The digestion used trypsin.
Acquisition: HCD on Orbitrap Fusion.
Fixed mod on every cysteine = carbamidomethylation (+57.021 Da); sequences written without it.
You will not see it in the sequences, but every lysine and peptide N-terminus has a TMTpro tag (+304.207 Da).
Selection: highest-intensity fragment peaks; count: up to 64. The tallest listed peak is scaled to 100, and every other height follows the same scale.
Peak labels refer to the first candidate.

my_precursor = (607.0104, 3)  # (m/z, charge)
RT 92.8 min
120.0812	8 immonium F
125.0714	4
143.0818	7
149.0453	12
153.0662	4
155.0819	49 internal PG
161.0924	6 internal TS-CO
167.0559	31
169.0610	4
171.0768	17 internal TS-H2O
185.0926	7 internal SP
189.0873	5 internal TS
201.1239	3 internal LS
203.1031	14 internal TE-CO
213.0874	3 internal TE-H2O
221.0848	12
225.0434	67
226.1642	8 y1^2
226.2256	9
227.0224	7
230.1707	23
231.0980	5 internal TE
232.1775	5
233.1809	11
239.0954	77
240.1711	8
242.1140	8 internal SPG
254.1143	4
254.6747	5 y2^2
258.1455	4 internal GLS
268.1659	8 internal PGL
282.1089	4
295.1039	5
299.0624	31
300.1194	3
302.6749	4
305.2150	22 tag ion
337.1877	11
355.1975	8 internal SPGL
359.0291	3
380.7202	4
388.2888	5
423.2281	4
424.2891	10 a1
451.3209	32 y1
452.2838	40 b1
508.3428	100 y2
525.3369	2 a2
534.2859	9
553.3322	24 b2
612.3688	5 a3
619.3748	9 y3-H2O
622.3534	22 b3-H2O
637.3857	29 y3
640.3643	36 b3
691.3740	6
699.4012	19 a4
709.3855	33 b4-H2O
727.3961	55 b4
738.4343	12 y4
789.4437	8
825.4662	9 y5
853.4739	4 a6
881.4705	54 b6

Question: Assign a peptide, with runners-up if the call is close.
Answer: {"FTSSPGLSTEGK": "very high, 99%"}